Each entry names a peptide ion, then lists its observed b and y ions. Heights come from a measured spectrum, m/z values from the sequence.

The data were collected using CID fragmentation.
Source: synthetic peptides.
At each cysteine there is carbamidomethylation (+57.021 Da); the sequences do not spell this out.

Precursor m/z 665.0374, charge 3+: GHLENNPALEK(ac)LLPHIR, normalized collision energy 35
195.088,50 "b2"|261.661,40 "y4^2+"|288.203,20 "y2"|308.172,50 "b3"|318.203,10 "y5^2+"|
374.745,30 "y6^2+"|381.680,20 "b7^2+"|417.199,20 "b8^2+"|425.262,40 "y3"|437.214,40 "b4"|
459.798,20 "y7^2+"|473.741,20 "b9^2+"|522.315,1000 "y4"|524.319,20 "y8^2+"|538.262,30 "b10^2+"|
551.257,50 "b5"|580.861,80 "y9^2+"|616.380,10 "y10^2+"|623.315,190 "b11^2+"|635.399,260 "y5"|
679.857,130 "b12^2+"|721.928,40 "y12^2+"|736.399,130 "b13^2+"|748.483,140 "y6"|778.949,90 "y13^2+"|
784.925,30 "b14^2+"|833.390,90 "b8"|843.470,320 "y14^2+"|853.455,30 "b15^2+"|900.012,690 "y15^2+"|
909.997,110 "b16^2+"|918.588,70 "y7"|946.474,80 "b9"|1047.631,80 "y8"|1075.517,50 "b10"|
1160.715,40 "y9"|1245.622,10 "b11"|1358.706,40 "b12"|1471.790,20 "b13"

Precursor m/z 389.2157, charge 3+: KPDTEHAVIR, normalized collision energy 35
175.119,40 "y1"|226.155,40 "b2"|288.203,40 "y2"|298.187,120 "y5^2+"|341.182,100 "b3"|
354.669,260 "b6^2+"|413.233,120 "y7^2+"|458.309,220 "y4"|470.746,80 "y8^2+"|519.272,1000 "y9^2+"|
571.272,60 "b5"

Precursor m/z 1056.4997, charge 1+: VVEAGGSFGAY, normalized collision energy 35
399.224,21 "b4"|456.245,32 "b5"|457.208,32 "y4"|513.267,105 "b6"|544.240,63 "y5"|
600.299,105 "b7"|601.262,63 "y6"|658.283,147 "y7"|729.320,558 "y8"|747.367,242 "b8"|
804.389,179 "b9"|858.363,263 "y9"|875.426,1000 "b10"|957.431,11 "y10"

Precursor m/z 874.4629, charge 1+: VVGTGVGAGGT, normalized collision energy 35
305.146,70 "y4"|357.213,190 "b4"|362.167,260 "y5"|414.235,1000 "b5"|461.235,70 "y6"|
513.303,350 "b6"|518.257,100 "y7"|570.325,120 "b7"|698.383,50 "b9"|755.405,10 "b10"

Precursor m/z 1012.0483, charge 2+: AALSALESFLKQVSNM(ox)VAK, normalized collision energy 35
317.218,100 "y3"|343.198,50 "b4"|414.235,160 "b5"|464.254,160 "y4"|510.779,30 "y9^2+"|
527.319,160 "b6"|566.324,40 "b11^2+"|567.321,80 "y10^2+"|578.297,240 "y5"|630.353,210 "b12^2+"|
656.361,250 "b7"|665.329,700 "y6"|679.888,120 "b13^2+"|684.371,110 "y12^2+"|723.404,60 "b14^2+"|
743.393,380 "b8"|748.893,140 "y13^2+"|764.397,580 "y7"|780.425,30 "b15^2+"|805.435,200 "y14^2+"|
840.953,180 "y15^2+"|853.943,350 "b16^2+"|884.469,420 "y16^2+"|890.462,440 "b9"|892.456,1000 "y8"|
903.477,120 "b17^2+"|938.995,90 "b18^2+"|941.011,190 "y17^2+"|976.530,110 "y18^2+"|1003.546,660 "b10"|
1020.551,390 "y9"|1131.641,140 "b11"|1133.635,560 "y10"|1259.699,470 "b12"|1280.703,370 "y11"|
1358.768,930 "b13"|1367.735,700 "y12"|1445.800,180 "b14"|1496.778,310 "y13"|1559.843,140 "b15"|
1609.862,100 "y14"|1680.899,50 "y15"|1706.878,60 "b16"|1767.931,50 "y16"|1805.947,110 "b17"|
1876.984,30 "b18"